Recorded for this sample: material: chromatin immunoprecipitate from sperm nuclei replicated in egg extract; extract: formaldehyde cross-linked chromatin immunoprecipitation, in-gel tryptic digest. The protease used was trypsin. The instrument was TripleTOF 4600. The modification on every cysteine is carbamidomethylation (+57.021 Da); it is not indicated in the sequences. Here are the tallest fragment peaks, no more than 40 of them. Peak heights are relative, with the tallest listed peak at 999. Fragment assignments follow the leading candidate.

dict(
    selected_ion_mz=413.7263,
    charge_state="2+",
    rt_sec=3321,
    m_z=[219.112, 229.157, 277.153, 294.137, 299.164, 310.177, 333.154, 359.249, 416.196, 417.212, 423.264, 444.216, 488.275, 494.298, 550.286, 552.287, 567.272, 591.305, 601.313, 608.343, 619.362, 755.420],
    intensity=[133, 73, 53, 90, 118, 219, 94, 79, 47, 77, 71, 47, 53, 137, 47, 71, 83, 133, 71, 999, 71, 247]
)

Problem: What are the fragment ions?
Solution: 310.177 -> y2, 423.264 -> y3, 494.298 -> y4, 608.343 -> y5, 755.420 -> y6, 219.112 -> b2, 333.154 -> b3, 591.305 -> y5-17, 277.153 -> internal LY

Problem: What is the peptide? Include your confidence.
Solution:
* AFNALYK (99%)

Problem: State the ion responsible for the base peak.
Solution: m/z: 608.343 | Ion: y5 | Description: the last 5 residues (NALYK), charge 1+

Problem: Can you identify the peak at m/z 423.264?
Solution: Peak m/z 423.264 -> y3: the last 3 residues (LYK), charge 1+.